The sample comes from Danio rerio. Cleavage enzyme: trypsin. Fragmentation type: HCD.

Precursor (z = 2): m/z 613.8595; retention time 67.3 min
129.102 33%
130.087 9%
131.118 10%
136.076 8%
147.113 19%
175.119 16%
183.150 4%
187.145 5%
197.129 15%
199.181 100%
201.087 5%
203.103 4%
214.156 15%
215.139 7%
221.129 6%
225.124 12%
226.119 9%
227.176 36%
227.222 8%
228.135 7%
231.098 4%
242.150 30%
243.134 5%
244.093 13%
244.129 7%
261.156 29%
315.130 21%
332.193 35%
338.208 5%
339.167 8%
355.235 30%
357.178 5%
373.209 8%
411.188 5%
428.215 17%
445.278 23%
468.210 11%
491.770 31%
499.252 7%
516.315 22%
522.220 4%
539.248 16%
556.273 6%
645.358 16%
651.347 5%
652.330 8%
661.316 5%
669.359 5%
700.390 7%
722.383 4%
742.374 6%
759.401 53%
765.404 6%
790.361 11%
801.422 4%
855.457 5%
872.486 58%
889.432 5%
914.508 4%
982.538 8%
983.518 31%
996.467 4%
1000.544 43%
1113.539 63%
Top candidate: LLQLNEALANK, probability 99%
Modifications: none
Mass error: +1.1 ppm
Cleavages seen: 9 of 10
Protein: Glutathione S-transferase omega (gsto2, Q5U3M8)
Residues: 150-160
Protein's organism: Danio rerio
Neutral mass: 1225.704 Da
Residues whose order the peaks leave open: none
Ion assignments:
147.113 y1
261.156 y2
332.193 y3
445.278 y4
516.315 y5
645.358 y6
759.401 y7
872.486 y8
1000.544 y9
227.176 b2
355.235 b3
129.102 y1-18
130.087 y1-17
244.129 y2-17
742.374 y7-17
855.457 y8-17
982.538 y9-18
983.518 y9-17
491.770 y9-18^2+
338.208 b3-17
199.181 a2
201.087 internal EA
214.156 internal LQ-28
228.135 internal LN
242.150 internal LQ
244.093 internal NE
315.130 internal NEA
339.167 internal LNE-18
357.178 internal LNE
428.215 internal LNEA